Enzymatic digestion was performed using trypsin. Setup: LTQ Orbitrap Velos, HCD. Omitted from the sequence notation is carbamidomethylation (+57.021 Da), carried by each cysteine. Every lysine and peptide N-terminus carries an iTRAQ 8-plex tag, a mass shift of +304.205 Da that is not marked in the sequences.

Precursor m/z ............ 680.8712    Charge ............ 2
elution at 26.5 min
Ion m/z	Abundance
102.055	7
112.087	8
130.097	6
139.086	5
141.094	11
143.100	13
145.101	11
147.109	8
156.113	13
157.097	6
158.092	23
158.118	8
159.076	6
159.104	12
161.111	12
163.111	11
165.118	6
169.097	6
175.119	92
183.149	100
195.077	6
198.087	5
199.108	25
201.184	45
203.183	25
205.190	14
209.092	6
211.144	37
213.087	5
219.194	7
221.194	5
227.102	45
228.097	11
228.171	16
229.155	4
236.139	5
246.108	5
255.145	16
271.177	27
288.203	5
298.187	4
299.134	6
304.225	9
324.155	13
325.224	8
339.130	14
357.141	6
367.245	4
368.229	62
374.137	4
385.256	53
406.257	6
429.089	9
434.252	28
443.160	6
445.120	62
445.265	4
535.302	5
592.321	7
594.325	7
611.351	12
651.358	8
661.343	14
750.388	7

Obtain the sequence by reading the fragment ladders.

The precursor is at m/z 680.8712, its charge is 2+, and its neutral mass is 1359.728 Da.

The y ladder begins at 19.018 (water plus a proton) and is read from the C-terminus:
y1 175.119: +156.101 = R
y2 288.203: +113.084 = L/I
y3 385.256: +97.053 = P
y5 611.351: +226.095 = a gap that fits E + P (order open)
From the final y ion to the whole peptide (MH+): 749.38 = an unread stretch

Reading from the N-terminal end, the b series starts at a proton (1.007):
b1 434.252: +433.245 = E with the terminal +304.21
b2 535.302: +101.050 = T
b3 592.321: +57.019 = G
b5 750.388: +158.067 = a gap that fits A + S, or G + T (order open)

Combined: ETG<158.067><226.095>PLR. These steps give only the mass of each gap. Read L as L or I.

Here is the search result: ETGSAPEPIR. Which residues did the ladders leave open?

158.067 Da is SA, whose residues add up to 158.069.
226.095 Da is PE, whose residues add up to 226.095.
Peptide mass: 1359.730 Da (calculated).

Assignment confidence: 99%
Interpreted peaks: {"175.119": "y1", "288.203": "y2", "385.256": "y3", "611.351": "y5", "434.252": "b1", "535.302": "b2", "592.321": "b3", "750.388": "b5", "158.092": "y1-17", "271.177": "y2-17", "367.245": "y3-18", "368.229": "y3-17", "594.325": "y5-17", "661.343": "b4-18", "406.257": "a1", "228.097": "TGS-18 internal", "246.108": "TGS internal", "324.155": "PEP internal", "102.055": "Imm-E", "112.087": "Imm-R-17"}